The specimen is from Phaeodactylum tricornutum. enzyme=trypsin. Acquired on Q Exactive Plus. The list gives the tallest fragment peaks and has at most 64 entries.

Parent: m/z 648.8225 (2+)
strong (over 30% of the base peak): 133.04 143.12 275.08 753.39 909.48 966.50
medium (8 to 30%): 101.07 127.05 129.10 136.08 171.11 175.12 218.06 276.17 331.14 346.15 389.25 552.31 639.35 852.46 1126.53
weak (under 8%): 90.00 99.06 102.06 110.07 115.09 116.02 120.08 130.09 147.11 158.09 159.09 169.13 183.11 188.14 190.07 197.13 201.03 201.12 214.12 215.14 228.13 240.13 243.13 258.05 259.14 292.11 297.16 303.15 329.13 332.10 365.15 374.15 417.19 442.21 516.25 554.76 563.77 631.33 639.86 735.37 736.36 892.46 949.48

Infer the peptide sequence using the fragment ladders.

The precursor at m/z 648.8225 with charge 2+ has a neutral mass of 1295.630 Da.

y series (read from the C-terminus; start 19.018, water plus a proton):
y1 175.12: +156.10 = R
y2 276.17: +101.05 = T
y3 389.25: +113.08 = L/I
y4 552.31: +163.06 = Y
y5 639.35: +87.04 = S
y6 753.39: +114.04 = N
y7 852.46: +99.07 = V
y8 909.48: +57.02 = G
y9 966.50: +57.02 = G
y10 1126.53: +160.03 = C(+57.02)
What remains between the final y ion and the whole peptide (MH+)? 170.11 = possibly A + V, or G + L/I

b-ion series, N-terminus onward, starting at 1.007 (a proton):
b2 171.11: +170.10 = possibly A + V, or G + L/I
b3 331.14: +160.03 = C(+57.02)

The steps fix [gap 170.10]C(+57.02)GGVNSYLTR, where a mass stands for residues that they leave open. Mass does not tell L from I, so L stands for either.

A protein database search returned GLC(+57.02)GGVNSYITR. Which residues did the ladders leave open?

Gap 170.10 -> GL (170.106)
Calculated mass 1295.629 Da; observed 1295.630 Da.

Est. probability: 99%
Fragment ions: 133.04 is Imm-C(cam); 136.08 is Imm-Y; 143.12 is a2+; 158.09 is y1-NH3+; 171.11 is b2+; 175.12 is y1+; 190.07 is int C(+57.02)G-CO; 197.13 is int IT-H2O; 214.12 is int VN; 215.14 is int IT; 218.06 is int C(+57.02)G; 259.14 is y2-NH3+; 275.08 is int C(+57.02)GG; 276.17 is y2+; 303.15 is a3+; 331.14 is b3+; 365.15 is int NSY; 374.15 is int C(+57.02)GGV; 389.25 is y3+; 552.31 is y4+; 554.76 is y10-H2O++; 563.77 is y10++; 639.35 is y5+; 735.37 is y6-H2O+; 736.36 is y6-NH3+; 753.39 is y6+; 852.46 is y7+; 892.46 is y8-NH3+; 909.48 is y8+; 949.48 is y9-NH3+; 966.50 is y9+; 1126.53 is y10+